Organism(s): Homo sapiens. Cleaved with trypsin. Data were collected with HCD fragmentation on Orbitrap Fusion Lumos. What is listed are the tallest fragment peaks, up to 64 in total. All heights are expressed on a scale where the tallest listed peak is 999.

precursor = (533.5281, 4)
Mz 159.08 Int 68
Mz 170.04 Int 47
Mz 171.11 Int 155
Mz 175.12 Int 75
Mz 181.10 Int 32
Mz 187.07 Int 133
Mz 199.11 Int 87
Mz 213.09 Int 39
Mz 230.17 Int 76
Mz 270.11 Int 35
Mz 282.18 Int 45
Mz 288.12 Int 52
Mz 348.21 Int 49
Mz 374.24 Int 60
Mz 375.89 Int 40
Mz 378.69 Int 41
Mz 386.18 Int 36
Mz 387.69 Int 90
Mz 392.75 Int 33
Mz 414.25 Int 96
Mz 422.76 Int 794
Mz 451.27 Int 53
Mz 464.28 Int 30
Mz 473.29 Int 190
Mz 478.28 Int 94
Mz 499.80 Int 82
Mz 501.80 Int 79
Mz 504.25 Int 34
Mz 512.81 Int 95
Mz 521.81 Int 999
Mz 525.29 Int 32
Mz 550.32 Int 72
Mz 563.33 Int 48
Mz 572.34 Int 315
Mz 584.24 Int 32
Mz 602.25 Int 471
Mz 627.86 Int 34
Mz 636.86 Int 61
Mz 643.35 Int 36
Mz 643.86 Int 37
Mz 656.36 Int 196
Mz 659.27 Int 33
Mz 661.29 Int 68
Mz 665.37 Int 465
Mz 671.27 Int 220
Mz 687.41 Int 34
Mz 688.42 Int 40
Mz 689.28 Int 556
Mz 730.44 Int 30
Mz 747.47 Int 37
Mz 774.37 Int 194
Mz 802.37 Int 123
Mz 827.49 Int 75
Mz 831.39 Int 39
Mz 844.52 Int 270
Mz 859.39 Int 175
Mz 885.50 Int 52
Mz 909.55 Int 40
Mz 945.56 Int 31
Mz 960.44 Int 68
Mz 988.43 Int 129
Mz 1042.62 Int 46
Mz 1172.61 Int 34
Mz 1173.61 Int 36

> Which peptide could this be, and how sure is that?
TDRGGDSIGETPTPGASK(+229.16)R - 0.99

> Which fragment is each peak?
| m/z | ion |
|---|---|
| 159.08 | AS internal |
| 171.11 | IG internal |
| 175.12 | y_1 |
| 181.10 | TP-H2O internal |
| 187.07 | GE internal |
| 199.11 | TP internal |
| 230.17 | tag ion |
| 270.11 | GET-H2O internal |
| 282.18 | y_6 3+ |
| 288.12 | GET internal |
| 348.21 | y_8 3+ |
| 374.24 | y_5 2+ |
| 386.18 | DRGG internal |
| 414.25 | y_6-NH3 2+ |
| 422.76 | y_6 2+ |
| 464.28 | y_7-H2O 2+ |
| 473.29 | y_7 2+ |
| 512.81 | y_8-H2O 2+ |
| 521.81 | y_8 2+ |
| 563.33 | y_9-H2O 2+ |
| 572.34 | y_9 2+ |
| 584.24 | b_6-H2O |
| 602.25 | b_6 |
| 627.86 | y_10-H2O 2+ |
| 636.86 | y_10 2+ |
| 656.36 | y_11-H2O 2+ |
| 661.29 | a_7 |
| 665.37 | y_11 2+ |
| 671.27 | b_7-H2O |
| 689.28 | b_7 |
| 730.44 | y_5-NH3 |
| 747.47 | y_5 |
| 774.37 | a_8 |
| 802.37 | b_8 |
| 827.49 | y_6-NH3 |
| 831.39 | a_9 |
| 844.52 | y_6 |
| 859.39 | b_9 |
| 960.44 | a_10 |
| 988.43 | b_10 |
| 1042.62 | y_8 |

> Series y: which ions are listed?
y1, y5, y6, y7, y8, y9, y10 and y11.

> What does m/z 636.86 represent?
m/z 636.86: y_10 2+, the last 10 residues (ETPTPGASKR), charge 2+.

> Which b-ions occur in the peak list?
b6, b7, b8, b9 and b10.

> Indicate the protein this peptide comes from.
Splicing factor 3B subunit 1 (SF3B1, O75533), residues 316 to 334.